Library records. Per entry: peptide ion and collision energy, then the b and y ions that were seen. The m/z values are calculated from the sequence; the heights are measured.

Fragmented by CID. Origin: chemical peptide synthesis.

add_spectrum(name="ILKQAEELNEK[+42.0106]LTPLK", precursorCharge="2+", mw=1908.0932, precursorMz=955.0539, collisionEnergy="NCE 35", mass=[355.270,357.250,458.297,463.271,483.329,554.366,571.381,678.374,683.409,713.893,726.409,741.487,777.922,812.451,825.459,841.970,870.529,882.001,898.512,925.535,984.572,1039.578,1097.656,1168.621,1226.699,1338.726,1355.742,1426.779,1451.810,1552.858,1554.837,1682.932,1762.995], rel_int=[30,340,250,20,200,70,120,20,160,30,410,190,60,80,90,999,160,110,160,250,500,90,390,150,519,150,559,679,380,639,460,30,50], assignment=["b3","y3","y4","b8++","b4","b5","y5","y11++","b6","y12++","b12++","y6","y13++","b7","b14++","y14++","y7","b15++","y15++","b8","y8","b9","y9","b10","y10","b11","y11","y12","b12","b13","y13","y14","b15"])

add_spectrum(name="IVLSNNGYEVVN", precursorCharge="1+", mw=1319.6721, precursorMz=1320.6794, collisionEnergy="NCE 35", mass=[641.362,698.383,794.368,861.446,908.411,990.489,995.443,1089.557,1108.527,1188.626,1207.595], rel_int=[40,20,30,90,40,160,140,719,180,999,20], assignment=["b6","b7","y7","b8","y8","b9","y9","b10","y10","b11","y11"])

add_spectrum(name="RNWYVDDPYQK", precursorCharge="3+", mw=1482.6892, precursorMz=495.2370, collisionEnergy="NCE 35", mass=[147.113,229.119,268.147,271.151,275.171,310.651,325.661,360.185,383.174,417.698,432.709,438.235,457.231,475.212,514.240,523.738,535.287,605.270,607.280,620.294,650.314,669.299,719.362,765.341,834.389,864.410,949.416], rel_int=[50,10,90,40,20,280,140,609,360,190,250,40,60,240,30,30,240,100,40,809,470,739,270,999,60,180,50], assignment=["y1","b3++","y4++","b2","y2","b4++","y5++","b5++","y6++","b6++","y7++","y3","b3","b7++","y8++","b8++","y4","b9++","y9++","b4","y5","b10++","b5","y6","b6","y7","b7"])

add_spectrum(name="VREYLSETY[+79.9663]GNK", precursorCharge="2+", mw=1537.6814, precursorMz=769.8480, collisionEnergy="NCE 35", mass=[256.177,261.156,318.177,385.219,396.152,439.224,489.748,496.210,548.283,561.207,577.742,639.774,642.263,661.367,662.255,696.795,720.314,748.399,791.297,877.441,878.329,978.489,991.413,1154.477,1221.519,1278.540,1283.519,1392.583], rel_int=[70,50,160,250,30,40,50,70,300,490,40,70,140,999,919,80,170,539,30,669,949,450,290,280,320,180,140,410], assignment=["b2","y2","y3","b3","y6++","b7++","b8++","y8++","b4","y4","y9++","b10++","y10++","b5","y5","b11++","y11++","b6","y6","b7","y7","b8","y8","y9","b9","b10","y10","b11"])

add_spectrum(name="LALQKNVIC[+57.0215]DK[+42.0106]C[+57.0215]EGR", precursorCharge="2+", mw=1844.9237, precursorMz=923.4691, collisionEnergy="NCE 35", mass=[298.213,361.183,426.271,440.784,520.800,521.214,540.234,554.366,589.768,646.790,663.366,668.409,691.319,710.837,767.477,774.867,806.346,807.903,831.409,836.413,866.927,880.561,966.377,1040.592,1079.461,1155.619,1178.529,1292.572,1325.725,1420.667,1485.755,1548.726,1614.798,1671.819], rel_int=[30,40,100,30,20,180,20,70,30,30,20,120,959,340,350,120,240,110,410,30,240,290,909,60,959,390,470,999,70,260,30,30,110,10], assignment=["b3","y3","b4","b8++","b9++","y4","y8++","b5","y9++","y10++","b11++","b6","y5","y11++","b7","y12++","y6","b13++","y13++","b14++","y14++","b8","y7","b9","y8","b10","y9","y10","b11","y11","b12","y12","b13","b14"])

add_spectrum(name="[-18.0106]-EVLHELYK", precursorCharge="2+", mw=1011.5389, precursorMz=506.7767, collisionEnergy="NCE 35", mass=[147.113,211.108,310.176,324.192,345.184,401.727,423.260,433.724,451.261,461.251,552.303,590.293,689.362,703.377,802.446,866.441], rel_int=[70,10,320,20,999,659,340,340,10,529,929,529,619,799,80,589], assignment=["y1","b2","y2","b3","y5++","y6++","y3","b7++","y7++","b4","y4","b5","y5","b6","y6","b7"])

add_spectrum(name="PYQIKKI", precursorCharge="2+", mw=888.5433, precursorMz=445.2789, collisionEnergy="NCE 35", mass=[132.102,260.197,261.123,315.684,379.732,389.182,396.753,501.376,502.266,629.434,630.361,758.456,792.498], rel_int=[30,210,270,20,859,999,120,160,250,380,240,90,140], assignment=["y1","y2","b2","b5++","b6++","b3","y6++","y4","b4","y5","b5","b6","y6"])

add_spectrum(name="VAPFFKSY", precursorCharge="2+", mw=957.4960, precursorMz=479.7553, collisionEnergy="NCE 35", mass=[171.113,182.081,269.113,389.218,394.703,430.221,777.429,788.398], rel_int=[20,30,20,20,999,20,20,90], assignment=["b2","y1","y2","b7++","y6++","y7++","b7","y6"])

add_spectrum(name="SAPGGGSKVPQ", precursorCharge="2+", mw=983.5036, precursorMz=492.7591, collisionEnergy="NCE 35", mass=[244.129,413.725,419.725,449.243,471.293,672.367,741.389], rel_int=[110,999,20,10,40,20,130], assignment=["y2","y9++","b10++","y10++","y4","y7","b9"])

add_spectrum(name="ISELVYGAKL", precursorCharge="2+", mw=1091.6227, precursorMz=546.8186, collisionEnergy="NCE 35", mass=[201.123,260.197,330.166,331.234,382.239,388.255,443.250,446.761,481.271,490.277,551.319,650.387,705.382,762.403,763.471,833.440,892.514,961.535,979.546], rel_int=[222,428,301,111,48,444,412,127,491,285,111,666,809,127,523,999,761,793,412], assignment=["b2","y2","b3","y3","y7++","y4","b4","y8++","b9++","y9++","y5","y6","b6","b7","y7","b8","y8","b9","y9"])

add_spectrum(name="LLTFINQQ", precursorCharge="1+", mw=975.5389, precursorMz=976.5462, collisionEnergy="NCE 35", mass=[389.178,475.292,502.262,588.376,649.330,702.419,750.378,830.477,863.462], rel_int=[210,50,130,160,140,300,380,999,30], assignment=["y3","b4","y4","b5","y5","b6","y6","b7","y7"])